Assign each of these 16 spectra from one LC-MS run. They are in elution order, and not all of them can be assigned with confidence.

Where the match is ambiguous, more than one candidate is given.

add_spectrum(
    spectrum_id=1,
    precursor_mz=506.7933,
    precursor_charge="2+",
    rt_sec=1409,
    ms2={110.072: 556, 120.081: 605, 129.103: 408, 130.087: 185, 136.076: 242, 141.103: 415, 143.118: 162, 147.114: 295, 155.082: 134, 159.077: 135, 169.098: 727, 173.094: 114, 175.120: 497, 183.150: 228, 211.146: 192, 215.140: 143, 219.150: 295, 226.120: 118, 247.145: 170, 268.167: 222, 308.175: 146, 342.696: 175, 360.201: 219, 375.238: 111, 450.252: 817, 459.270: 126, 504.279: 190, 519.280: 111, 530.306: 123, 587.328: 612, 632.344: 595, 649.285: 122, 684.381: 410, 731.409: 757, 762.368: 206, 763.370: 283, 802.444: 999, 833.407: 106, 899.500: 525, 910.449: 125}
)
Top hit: IPAVQETVR, 99%
Intensity explained: 41%; Bond coverage: 7 of 8; Order not shown by the fragments: T7-V8
What each peak is: 175.12 [y1], 375.24 [y3], 504.28 [y4], 632.34 [y5], 731.41 [y6], 802.44 [y7], 899.50 [y8], 450.25 [y8++], 211.15 [b2], 183.15 [a2], 268.17 [int PAV]

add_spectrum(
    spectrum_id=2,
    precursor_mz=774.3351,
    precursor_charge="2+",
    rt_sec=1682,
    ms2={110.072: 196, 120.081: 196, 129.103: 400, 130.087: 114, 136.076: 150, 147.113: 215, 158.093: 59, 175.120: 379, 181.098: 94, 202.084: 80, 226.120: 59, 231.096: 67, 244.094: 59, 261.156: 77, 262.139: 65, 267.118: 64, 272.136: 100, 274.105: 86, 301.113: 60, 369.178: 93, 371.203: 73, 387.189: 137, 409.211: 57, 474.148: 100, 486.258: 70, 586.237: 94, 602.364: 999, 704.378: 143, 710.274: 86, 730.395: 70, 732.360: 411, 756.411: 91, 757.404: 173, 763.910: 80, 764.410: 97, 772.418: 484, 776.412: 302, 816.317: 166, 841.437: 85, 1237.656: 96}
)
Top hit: TEFGHEDPPEFDK, 90%
Intensity explained: 29%; Bond coverage: 5 of 12; Order not shown by the fragments: T1-E2, F3-D7, P8-E10
What each peak is: 147.11 [y1], 262.14 [y2], 409.21 [y3], 732.36 [y6], 231.10 [b2], 816.32 [b7], 129.10 [y1-H2O], 130.09 [y1-NH3], 110.07 [immonium H], 120.08 [immonium F]

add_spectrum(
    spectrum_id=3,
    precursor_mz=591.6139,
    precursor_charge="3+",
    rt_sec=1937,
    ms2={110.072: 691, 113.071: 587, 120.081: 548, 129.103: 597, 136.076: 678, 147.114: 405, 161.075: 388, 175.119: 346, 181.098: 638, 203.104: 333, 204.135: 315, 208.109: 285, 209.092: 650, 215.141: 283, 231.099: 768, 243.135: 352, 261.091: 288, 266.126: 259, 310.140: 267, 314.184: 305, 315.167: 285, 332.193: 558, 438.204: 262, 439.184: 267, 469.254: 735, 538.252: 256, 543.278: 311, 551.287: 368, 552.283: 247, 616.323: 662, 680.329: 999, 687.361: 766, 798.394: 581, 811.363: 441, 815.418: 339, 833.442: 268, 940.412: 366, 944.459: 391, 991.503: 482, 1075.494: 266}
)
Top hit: QPTELEMEQAFHQGK, 99%
Intensity explained: 78%; Bond coverage: 9 of 14; Order not shown by the fragments: Q1-E6
What each peak is: 147.11 [y1], 204.14 [y2], 332.19 [y3], 469.25 [y4], 616.32 [y5], 687.36 [y6], 815.42 [y7], 944.46 [y8], 1075.49 [y9], 538.25 [y9++], 129.10 [y1-H2O], 314.18 [y3-H2O], 315.17 [y3-NH3], 798.39 [y7-NH3], 208.11 [b2-H2O], 209.09 [b2-NH3], 310.14 [b3-NH3], 438.20 [b4-H2O], 439.18 [b4-NH3], 551.29 [b5-H2O], 680.33 [b6-H2O], 811.36 [b7-H2O], 940.41 [b8-H2O], 203.10 [int TE-CO], 215.14 [int EL-CO], 231.10 [int TE], 243.14 [int EL], 261.09 [int EM], 266.13 [int HQ], 110.07 [immonium H], 120.08 [immonium F]

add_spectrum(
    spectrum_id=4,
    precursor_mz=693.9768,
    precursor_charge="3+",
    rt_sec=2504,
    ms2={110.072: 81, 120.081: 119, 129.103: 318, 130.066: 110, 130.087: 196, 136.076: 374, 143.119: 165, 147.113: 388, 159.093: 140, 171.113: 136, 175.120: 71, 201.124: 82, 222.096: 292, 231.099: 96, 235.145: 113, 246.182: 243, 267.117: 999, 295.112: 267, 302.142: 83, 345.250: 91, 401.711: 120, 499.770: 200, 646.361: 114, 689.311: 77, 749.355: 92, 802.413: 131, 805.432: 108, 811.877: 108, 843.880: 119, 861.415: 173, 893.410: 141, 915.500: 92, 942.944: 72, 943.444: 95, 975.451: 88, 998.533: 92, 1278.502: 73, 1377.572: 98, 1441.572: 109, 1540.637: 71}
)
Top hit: MYVTM[Oxidation]DRYENDWDVVK, 90%
Intensity explained: 57%; Bond coverage: 6 of 15; Order not shown by the fragments: M1-Y2, T4-D11, W12-D13
What each peak is: 147.11 [y1], 246.18 [y2], 345.25 [y3], 646.36 [y5], 843.88 [y13++], 893.41 [y14++], 295.11 [b2], 129.10 [y1-H2O], 130.09 [y1-NH3], 811.88 [y13-CH4SO++], 861.42 [y14-CH4SO++], 267.12 [a2], 201.12 [int VT], 136.08 [immonium Y], 159.09 [immonium W]

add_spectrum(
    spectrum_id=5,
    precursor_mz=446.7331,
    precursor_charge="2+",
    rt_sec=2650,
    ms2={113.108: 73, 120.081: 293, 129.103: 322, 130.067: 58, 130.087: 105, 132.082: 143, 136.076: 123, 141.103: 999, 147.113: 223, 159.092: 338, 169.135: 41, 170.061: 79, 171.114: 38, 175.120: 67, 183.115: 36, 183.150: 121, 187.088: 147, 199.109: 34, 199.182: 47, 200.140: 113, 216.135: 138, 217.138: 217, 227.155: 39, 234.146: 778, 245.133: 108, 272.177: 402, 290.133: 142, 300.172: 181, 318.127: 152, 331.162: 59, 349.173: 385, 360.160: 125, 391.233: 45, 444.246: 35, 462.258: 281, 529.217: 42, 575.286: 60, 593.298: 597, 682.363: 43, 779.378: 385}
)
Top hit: IWMLDSK, 99%
Intensity explained: 66%; Bond coverage: 6 of 6; Order not shown by the fragments: none
What each peak is: 147.11 [y1], 234.15 [y2], 349.17 [y3], 462.26 [y4], 593.30 [y5], 779.38 [y6], 300.17 [b2], 129.10 [y1-H2O], 130.09 [y1-NH3], 216.14 [y2-H2O], 331.16 [y3-H2O], 444.25 [y4-H2O], 575.29 [y5-H2O], 272.18 [a2], 217.14 [int ML-CO], 245.13 [int ML], 290.13 [int WM-CO], 318.13 [int WM], 360.16 [int MLD], 159.09 [immonium W]

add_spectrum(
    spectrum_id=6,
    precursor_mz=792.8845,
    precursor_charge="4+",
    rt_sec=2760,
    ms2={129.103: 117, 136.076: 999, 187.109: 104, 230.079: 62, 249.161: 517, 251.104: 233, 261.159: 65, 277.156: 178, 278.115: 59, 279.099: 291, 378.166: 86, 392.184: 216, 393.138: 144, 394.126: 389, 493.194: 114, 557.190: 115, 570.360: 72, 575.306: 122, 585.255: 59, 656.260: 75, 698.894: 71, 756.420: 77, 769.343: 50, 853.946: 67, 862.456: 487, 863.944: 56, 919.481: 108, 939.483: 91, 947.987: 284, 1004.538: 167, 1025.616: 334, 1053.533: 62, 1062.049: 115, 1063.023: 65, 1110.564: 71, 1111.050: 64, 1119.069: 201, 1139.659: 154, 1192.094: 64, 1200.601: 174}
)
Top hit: IYDYDVYNDLGNPDDEKNPTTRPVLGGK, 99%
Intensity explained: 94%; Bond coverage: 15 of 27; Order not shown by the fragments: I1-Y2, Y4-V6, P13-D14, E16-K17, P19-R22, P23-L25, G26-K28
What each peak is: 261.16 [y3], 570.36 [y6], 1025.62 [y10], 1139.66 [y11], 698.89 [y13++], 756.42 [y14++], 862.46 [y16++], 575.31 [y16+++], 919.48 [y17++], 947.99 [y18++], 1004.54 [y19++], 1062.05 [y20++], 1119.07 [y21++], 1200.60 [y22++], 277.16 [b2], 392.18 [b3], 769.34 [b6], 129.10 [y1-H2O], 187.11 [y2-NH3], 853.95 [y16-NH3++], 939.48 [y18-NH3++], 1053.53 [y20-NH3++], 1110.56 [y21-NH3++], 1192.09 [y22-NH3++], 249.16 [a2], 230.08 [int ND], 251.10 [int YD-CO], 278.12 [int YN], 279.10 [int YD], 378.17 [int YDV], 394.13 [int DYD], 493.19 [int DYDV], 557.19 [int YDYD], 585.26 [int PDDEK], 136.08 [immonium Y]

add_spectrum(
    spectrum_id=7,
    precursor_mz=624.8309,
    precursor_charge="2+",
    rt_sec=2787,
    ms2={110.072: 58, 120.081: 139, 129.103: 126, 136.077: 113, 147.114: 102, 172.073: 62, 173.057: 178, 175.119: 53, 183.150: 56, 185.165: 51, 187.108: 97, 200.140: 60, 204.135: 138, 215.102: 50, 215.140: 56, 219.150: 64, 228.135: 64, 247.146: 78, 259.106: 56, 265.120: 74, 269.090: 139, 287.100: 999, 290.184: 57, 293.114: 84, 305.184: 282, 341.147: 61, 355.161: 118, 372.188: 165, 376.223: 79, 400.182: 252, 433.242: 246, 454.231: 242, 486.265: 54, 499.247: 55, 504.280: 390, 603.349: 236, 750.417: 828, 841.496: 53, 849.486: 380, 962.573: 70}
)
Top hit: DGNLVFVAGATGK, 99%
Intensity explained: 82%; Bond coverage: 11 of 12; Order not shown by the fragments: D1-G2
What each peak is: 147.11 [y1], 204.14 [y2], 305.18 [y3], 376.22 [y4], 433.24 [y5], 504.28 [y6], 603.35 [y7], 750.42 [y8], 849.49 [y9], 962.57 [y10], 173.06 [b2], 287.10 [b3], 400.18 [b4], 129.10 [y1-H2O], 187.11 [y2-NH3], 486.27 [y6-H2O], 269.09 [b3-H2O], 259.11 [a3], 372.19 [a4], 172.07 [int GN], 200.14 [int NL-CO], 219.15 [int VF-CO], 228.14 [int NL], 247.15 [int VF], 120.08 [immonium F]

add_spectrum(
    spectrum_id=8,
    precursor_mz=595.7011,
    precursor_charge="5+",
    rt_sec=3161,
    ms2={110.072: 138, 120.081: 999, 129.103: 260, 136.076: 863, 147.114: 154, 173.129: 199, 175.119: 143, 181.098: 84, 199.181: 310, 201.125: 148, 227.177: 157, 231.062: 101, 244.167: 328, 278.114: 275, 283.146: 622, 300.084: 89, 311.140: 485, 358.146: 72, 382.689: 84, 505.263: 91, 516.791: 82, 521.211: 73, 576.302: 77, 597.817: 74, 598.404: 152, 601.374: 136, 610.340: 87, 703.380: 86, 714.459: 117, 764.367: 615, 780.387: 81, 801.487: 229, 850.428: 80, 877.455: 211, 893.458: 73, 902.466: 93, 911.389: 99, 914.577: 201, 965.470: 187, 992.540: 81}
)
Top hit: MIHAEKPHLIVFTGDNIFGYDATDAAK, 60%
What each peak is: 147.11 [y1], 505.26 [y5], 576.30 [y6], 902.47 [b16++], 129.10 [y1-H2O], 201.13 [y2-NH3], 893.46 [b16-H2O++], 110.07 [immonium H], 120.08 [immonium F], 136.08 [immonium Y]

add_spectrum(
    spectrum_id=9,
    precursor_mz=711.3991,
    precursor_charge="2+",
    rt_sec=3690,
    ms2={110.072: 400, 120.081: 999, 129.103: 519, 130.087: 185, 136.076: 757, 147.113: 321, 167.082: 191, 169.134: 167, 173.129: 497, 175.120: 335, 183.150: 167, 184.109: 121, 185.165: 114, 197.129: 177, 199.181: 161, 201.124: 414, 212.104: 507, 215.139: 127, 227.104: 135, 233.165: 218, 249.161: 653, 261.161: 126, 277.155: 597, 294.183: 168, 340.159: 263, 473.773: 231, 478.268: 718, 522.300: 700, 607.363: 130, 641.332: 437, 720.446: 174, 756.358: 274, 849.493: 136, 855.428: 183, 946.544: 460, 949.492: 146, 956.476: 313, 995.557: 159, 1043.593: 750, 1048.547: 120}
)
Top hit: YLFLNAVANQLR, 60%
What each peak is: 175.12 [y1], 277.16 [b2], 249.16 [a2], 120.08 [immonium F], 136.08 [immonium Y]

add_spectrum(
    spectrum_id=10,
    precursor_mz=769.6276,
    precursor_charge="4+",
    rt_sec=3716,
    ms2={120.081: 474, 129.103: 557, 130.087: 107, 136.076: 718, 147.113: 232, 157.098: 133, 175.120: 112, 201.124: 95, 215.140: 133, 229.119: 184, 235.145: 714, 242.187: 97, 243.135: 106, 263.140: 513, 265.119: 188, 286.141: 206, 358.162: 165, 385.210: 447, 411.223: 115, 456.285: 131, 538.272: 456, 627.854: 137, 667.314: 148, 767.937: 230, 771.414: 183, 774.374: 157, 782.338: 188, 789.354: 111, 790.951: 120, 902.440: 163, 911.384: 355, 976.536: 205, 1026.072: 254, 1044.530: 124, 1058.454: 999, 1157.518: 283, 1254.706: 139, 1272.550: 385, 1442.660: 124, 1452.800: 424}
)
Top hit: KGHSYSEIINESVIESVDSLNPFM[Oxidation]HAR, 60%
What each peak is: 175.12 [y1], 774.37 [y6], 789.35 [b7], 902.44 [b8], 1442.66 [b26-NH3++], 120.08 [immonium F], 136.08 [immonium Y]

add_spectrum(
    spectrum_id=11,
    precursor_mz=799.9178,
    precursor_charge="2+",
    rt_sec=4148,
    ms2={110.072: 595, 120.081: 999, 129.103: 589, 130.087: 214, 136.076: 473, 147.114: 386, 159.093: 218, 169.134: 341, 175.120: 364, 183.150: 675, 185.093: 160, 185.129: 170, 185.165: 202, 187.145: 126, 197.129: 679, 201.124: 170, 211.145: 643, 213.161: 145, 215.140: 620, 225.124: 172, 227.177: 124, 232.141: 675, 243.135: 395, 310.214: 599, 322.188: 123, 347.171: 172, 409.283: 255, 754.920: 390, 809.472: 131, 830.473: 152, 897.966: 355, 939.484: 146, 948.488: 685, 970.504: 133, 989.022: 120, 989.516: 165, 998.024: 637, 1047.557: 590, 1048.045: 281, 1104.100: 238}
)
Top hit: LPSMSLFATFANATK, 90%
Intensity explained: 30%; Bond coverage: 4 of 14; Order not shown by the fragments: L1-P2, S3-L6, F7-T9, F10-T14
What each peak is: 147.11 [y1], 970.50 [y9], 211.15 [b2], 948.49 [b9], 129.10 [y1-H2O], 130.09 [y1-NH3], 183.15 [a2], 120.08 [immonium F]

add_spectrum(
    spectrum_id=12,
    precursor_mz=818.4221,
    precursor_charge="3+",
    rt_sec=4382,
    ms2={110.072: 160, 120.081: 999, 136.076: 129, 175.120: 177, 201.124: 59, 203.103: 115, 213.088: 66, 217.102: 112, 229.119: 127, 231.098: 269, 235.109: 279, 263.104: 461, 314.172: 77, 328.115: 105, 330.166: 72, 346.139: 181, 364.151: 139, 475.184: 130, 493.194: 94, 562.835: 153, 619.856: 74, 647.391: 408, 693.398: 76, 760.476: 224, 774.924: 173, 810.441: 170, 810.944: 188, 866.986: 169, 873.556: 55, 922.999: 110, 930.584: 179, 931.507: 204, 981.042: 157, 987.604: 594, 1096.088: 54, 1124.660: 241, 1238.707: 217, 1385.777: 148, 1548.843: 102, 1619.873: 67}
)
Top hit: FDTEVELAYFNHGGILPYVIR, 99%
Intensity explained: 97%; Bond coverage: 16 of 20; Order not shown by the fragments: F1-D2, P17-I20
What each peak is: 175.12 [y1], 647.39 [y5], 760.48 [y6], 873.56 [y7], 930.58 [y8], 987.60 [y9], 1124.66 [y10], 562.84 [y10++], 1238.71 [y11], 619.86 [y11++], 1385.78 [y12], 693.40 [y12++], 1548.84 [y13], 774.92 [y13++], 1619.87 [y14], 810.44 [y14++], 866.99 [y15++], 931.51 [y16++], 981.04 [y17++], 1096.09 [y19++], 263.10 [b2], 364.15 [b3], 493.19 [b4], 923.00 [y16-NH3++], 346.14 [b3-H2O], 475.18 [b4-H2O], 235.11 [a2], 201.12 [int EV-CO], 203.10 [int TE-CO], 213.09 [int TE-H2O], 229.12 [int EV], 231.10 [int TE], 314.17 [int ELA], 330.17 [int TEV], 110.07 [immonium H], 120.08 [immonium F], 136.08 [immonium Y], 810.94 [y14++ isotope]

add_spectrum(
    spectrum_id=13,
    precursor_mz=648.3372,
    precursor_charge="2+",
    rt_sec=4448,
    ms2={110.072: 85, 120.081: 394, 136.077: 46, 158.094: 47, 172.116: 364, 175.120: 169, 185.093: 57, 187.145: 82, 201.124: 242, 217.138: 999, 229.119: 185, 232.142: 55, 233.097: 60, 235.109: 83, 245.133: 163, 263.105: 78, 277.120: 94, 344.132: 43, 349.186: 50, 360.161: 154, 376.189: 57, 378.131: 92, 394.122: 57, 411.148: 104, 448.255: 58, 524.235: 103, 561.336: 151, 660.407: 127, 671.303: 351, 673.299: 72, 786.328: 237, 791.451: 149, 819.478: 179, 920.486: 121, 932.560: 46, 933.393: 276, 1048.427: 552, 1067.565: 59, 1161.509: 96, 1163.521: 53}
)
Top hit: DLFEMVIVSSR, 99%
Intensity explained: 31%; Bond coverage: 8 of 10; Order not shown by the fragments: D1-L2
What each peak is: 175.12 [y1], 349.19 [y3], 448.26 [y4], 561.34 [y5], 660.41 [y6], 791.45 [y7], 920.49 [y8], 1067.57 [y9], 229.12 [b2], 376.19 [b3], 158.09 [y1-NH3], 201.12 [a2], 360.16 [int EMV], 120.08 [immonium F]

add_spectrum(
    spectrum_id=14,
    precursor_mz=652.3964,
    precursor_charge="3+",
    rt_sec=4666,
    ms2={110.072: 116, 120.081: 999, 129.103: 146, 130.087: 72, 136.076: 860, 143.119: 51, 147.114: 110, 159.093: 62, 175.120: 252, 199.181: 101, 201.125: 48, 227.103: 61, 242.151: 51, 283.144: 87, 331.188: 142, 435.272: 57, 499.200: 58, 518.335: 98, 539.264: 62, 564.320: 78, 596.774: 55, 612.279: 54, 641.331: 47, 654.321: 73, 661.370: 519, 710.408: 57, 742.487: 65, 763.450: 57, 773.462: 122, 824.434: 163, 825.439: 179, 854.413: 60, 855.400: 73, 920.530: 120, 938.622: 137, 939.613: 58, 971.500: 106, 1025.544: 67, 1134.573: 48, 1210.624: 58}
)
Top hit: KGVLFIDFPPVLQLQLK, 60%; or KGVLFLDFPPVLQLQLK, 25%
What each peak is under the best match: 147.11 [y1], 742.49 [y6], 518.34 [y9++], 773.46 [b7], 920.53 [b8], 129.10 [y1-H2O], 130.09 [y1-NH3], 120.08 [immonium F]

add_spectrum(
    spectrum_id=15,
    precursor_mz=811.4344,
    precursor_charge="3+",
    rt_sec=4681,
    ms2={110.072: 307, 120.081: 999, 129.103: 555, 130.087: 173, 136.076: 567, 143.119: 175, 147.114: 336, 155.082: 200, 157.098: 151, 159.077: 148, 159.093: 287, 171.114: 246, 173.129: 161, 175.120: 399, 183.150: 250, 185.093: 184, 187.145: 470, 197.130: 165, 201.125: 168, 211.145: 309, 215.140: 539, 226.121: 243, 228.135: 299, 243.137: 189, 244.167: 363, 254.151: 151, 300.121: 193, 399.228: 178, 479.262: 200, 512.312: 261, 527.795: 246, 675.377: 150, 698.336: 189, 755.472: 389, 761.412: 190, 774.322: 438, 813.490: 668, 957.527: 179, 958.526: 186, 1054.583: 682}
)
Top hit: TLITTYLEASADVPSDPSTLLPK, 90%
Intensity explained: 46%; Bond coverage: 6 of 22; Order not shown by the fragments: T1-L2, I3-V13, S15-D16, P17-L21
What each peak is: 147.11 [y1], 244.17 [y2], 755.47 [y7], 957.53 [y9], 1054.58 [y10], 527.80 [y10++], 215.14 [b2], 129.10 [y1-H2O], 130.09 [y1-NH3], 197.13 [b2-H2O], 512.31 [b5-H2O], 675.38 [b6-H2O], 187.15 [a2], 300.12 [int PSD], 399.23 [int PSTL], 136.08 [immonium Y], 958.53 [y9 isotope]

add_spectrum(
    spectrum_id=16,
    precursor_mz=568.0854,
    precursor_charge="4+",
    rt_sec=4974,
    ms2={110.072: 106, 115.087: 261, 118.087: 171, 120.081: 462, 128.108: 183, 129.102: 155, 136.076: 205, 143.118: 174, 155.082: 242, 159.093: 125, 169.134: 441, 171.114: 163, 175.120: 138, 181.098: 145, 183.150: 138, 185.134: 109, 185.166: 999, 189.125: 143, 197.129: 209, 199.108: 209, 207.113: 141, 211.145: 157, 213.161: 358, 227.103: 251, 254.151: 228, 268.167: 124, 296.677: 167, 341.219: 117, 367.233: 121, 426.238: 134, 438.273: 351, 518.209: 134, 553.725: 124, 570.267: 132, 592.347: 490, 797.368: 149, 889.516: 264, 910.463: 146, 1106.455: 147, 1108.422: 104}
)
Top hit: AALTALLGDSGILAIPTVPGPPPK, 60%
What each peak is: 341.22 [y3], 171.11 [y3++], 438.27 [y4], 592.35 [y6], 296.68 [y6++], 889.52 [y9], 129.10 [y1-H2O], 115.09 [a2], 254.15 [int VPG]

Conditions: Proteins were digested with trypsin. Fragmentation technique: HCD.